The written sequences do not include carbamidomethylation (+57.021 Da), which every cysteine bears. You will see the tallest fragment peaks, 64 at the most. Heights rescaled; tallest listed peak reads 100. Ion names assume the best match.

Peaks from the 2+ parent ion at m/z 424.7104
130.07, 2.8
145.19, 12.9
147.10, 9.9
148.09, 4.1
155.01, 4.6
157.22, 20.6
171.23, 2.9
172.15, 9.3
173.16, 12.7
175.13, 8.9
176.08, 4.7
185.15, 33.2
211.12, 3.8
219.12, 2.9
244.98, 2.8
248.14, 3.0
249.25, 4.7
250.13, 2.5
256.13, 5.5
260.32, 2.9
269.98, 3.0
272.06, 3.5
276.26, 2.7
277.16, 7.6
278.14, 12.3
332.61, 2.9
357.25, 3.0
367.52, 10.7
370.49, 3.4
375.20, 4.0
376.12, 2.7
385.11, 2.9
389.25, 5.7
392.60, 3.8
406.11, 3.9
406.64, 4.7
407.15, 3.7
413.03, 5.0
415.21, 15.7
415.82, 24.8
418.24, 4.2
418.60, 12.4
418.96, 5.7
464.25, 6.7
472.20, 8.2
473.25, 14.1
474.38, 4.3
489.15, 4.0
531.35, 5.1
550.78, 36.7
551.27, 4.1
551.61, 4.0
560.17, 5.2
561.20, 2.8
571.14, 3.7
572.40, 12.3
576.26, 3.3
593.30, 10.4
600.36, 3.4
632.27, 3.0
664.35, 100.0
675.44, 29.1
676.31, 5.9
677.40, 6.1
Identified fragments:
147.10: y1
278.14: y2
464.25: y4
593.30: y5
664.35: y6
185.15: b2
256.13: b3
130.07: y1-NH3
576.26: y5-NH3
157.22: a2
415.82: parent-H2O++
Interpretation: ALAEGEMK - 99%
Elemental formula: C35H61N9O13S
Precursor mass error: -5.5 ppm
Explained intensity: 40%
Backbone bonds with an ion: 5 of 7
Source protein: Distal membrane arm assembly complex 2-like protein (AB1Y20_000306, A0AB34K5Y9)
Residues: 192-199
Observed mass: 847.406 Da

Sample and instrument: The biological source of the sample is Prymnesium parvum. Lyophilized cells lysed in urea/SDS buffer, sonicated, reduced (DTT), alkylated (IAA), trypsin digested; nanoLC C18 (150 mm) 183-min gradient, Orbitrap Fusion positive mode, data-dependent HCD with ion-trap MS2. Conditions of this sample: strain: 12B1; material: lyophilized cell pellet; extract: tryptic peptides (urea/SDS lysate). The peptides come from proteins digested with trypsin. Mass spectrometer: Orbitrap Fusion. Fragmentation method: CID. MS2 resolution: low (0.5 m/z tolerance).